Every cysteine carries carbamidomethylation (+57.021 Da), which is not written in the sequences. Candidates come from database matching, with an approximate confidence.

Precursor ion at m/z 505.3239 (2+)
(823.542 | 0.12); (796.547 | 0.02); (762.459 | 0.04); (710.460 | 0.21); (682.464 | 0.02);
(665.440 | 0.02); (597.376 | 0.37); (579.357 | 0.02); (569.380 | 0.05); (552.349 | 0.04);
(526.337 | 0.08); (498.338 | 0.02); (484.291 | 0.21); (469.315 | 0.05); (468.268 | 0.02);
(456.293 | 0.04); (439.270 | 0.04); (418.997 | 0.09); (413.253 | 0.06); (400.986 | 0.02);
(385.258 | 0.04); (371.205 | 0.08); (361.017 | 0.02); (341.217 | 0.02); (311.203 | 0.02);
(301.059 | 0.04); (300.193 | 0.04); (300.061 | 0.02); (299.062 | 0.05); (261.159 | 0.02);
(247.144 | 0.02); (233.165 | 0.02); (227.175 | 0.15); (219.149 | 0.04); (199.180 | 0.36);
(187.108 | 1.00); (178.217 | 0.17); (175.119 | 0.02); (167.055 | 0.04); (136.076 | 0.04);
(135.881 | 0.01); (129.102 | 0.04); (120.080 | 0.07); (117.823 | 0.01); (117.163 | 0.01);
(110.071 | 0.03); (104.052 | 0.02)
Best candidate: LIAGK[GG]IIPA (probable)
Molecular formula: C47H84N12O12
Monoisotopic mass: 1008.6332 Da
Share of listed intensity explained: 71%
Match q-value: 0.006
From protein: Ubiquitin-like modifier-activating enzyme 1 (UBA1, P22314)
Protein positions: 885-893
Species: Homo sapiens
Precursor neutral mass: 1008.633 Da
Residues whose order the peaks leave open: A3-K5, P8-A9
What each peak is:
- 187.108: y2
- 300.193: y3
- 227.175: b2
- 597.376: b5
- 710.460: b6
- 823.542: b7
- 579.357: b5-H2O
- 199.180: a2
- 569.380: a5
- 682.464: a6
- 371.205: internal AGK[GG]
- 413.253: internal GK[GG]I
- 469.315: internal K[GG]II
- 484.291: internal IAGK[GG]
- 526.337: internal GK[GG]II

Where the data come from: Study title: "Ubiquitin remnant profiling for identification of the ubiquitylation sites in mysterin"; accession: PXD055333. Organism: Homo sapiens. The sample: strain: HEK293T; material: cells; genotype: mysterin RING finger mutant (H4014N) overexpression; extract: K-ε-GG ubiquitin remnant peptide enrichment. The enzyme used for digestion was trypsin. The mass spectrometer used was Orbitrap Fusion Lumos, with HCD as the fragmentation method.